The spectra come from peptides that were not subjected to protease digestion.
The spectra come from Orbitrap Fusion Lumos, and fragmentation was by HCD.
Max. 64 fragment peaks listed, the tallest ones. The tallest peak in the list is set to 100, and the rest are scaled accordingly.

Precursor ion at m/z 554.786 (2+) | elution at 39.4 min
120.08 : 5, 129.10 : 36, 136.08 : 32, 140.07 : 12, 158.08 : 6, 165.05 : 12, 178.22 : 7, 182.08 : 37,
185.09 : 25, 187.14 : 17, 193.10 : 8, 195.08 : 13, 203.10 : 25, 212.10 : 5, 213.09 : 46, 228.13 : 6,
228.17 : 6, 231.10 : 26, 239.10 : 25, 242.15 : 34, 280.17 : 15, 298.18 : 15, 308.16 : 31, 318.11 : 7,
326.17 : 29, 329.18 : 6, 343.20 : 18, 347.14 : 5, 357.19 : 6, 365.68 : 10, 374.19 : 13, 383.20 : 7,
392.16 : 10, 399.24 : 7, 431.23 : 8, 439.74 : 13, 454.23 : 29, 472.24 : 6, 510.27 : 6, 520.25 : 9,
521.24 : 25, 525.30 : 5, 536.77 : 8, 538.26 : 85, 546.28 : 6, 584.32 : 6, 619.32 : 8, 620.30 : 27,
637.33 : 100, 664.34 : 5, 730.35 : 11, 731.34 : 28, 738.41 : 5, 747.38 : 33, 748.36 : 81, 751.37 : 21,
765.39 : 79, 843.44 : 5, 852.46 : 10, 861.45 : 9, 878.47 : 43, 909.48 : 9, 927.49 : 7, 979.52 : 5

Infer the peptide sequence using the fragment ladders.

The precursor's neutral mass is 1107.557 Da, given m/z 554.786 and charge 2+.

From a start of water plus a proton (19.018), the y ions read from the C-terminal end:
y1 182.08: +163.06 = Y
y2 239.10: +57.02 = G
y? 538.26: +299.16 = a mass that would fit L/I + W
y? 637.33: +99.07 = V
y? 765.39: +128.06 = Q
y? 878.47: +113.08 = L/I
y? 979.52: +101.05 = T
Last y ion to MH+: 129.04 = E

From a start of one proton (1.007), the b ions read from the N-terminal end:
b2 231.10: +230.09 = a mass that would fit E + T, or M + V
b4 472.24: +241.14 = a mass that would fit L/I + Q
b? 927.49: +455.25 = a gap, left open
Last b ion to MH+ minus water: 163.06 = Y

Sequence with mass gaps: ETLQV[gap 299.16]GY. L is written for L/I.

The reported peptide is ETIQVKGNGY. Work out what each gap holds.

299.16 Da is KGN, whose residues add up to 299.159.
Its calculated mass is 1107.556 Da, and the precursor gives 1107.557.

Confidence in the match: firm, 99%
What each peak is:
  136.08 Y immonium
  182.08 y1
  203.10 a2
  213.09 b2-H2O
  228.13 int QV
  228.17 int VK
  231.10 b2
  239.10 y2
  242.15 int IQ
  326.17 b3-H2O
  343.20 int TIQ
  357.19 int KGNG
  383.20 y7(2+)
  392.16 y4-H2O
  399.24 int VKGN
  431.23 y8-NH3(2+)
  439.74 y8(2+)
  454.23 b4-H2O
  472.24 b4
  521.24 y5-NH3
  538.26 y5
  546.28 precursor-NH3(2+)
  620.30 y6-NH3
  637.33 y6
  738.41 b7-H2O
  748.36 y7-NH3
  765.39 y7
  852.46 b8-H2O
  861.45 y8-NH3
  878.47 y8
  909.48 b9-H2O
  927.49 b9
  979.52 y9